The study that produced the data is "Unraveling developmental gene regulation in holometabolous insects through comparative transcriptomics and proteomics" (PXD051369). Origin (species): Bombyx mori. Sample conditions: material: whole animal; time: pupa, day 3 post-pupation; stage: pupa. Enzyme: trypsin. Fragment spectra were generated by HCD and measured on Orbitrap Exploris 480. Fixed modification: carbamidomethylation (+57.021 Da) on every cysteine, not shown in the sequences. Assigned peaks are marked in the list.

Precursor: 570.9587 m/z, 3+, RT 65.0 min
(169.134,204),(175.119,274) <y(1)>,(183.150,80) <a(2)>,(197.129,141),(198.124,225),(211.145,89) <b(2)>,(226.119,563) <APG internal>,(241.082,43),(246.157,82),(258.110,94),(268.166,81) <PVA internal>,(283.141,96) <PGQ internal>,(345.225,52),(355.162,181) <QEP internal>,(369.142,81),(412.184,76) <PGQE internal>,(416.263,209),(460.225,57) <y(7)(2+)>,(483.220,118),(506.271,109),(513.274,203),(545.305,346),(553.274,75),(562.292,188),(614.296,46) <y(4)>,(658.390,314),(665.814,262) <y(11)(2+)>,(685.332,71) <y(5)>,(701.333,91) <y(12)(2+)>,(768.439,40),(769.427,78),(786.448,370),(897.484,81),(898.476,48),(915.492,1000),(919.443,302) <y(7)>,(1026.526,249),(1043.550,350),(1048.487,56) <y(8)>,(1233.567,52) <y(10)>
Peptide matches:
  LPVAPGQEPHAFYER [very high]
PTMs: none
Calculated mass: 1709.8526 Da
Error: +1.0 ppm
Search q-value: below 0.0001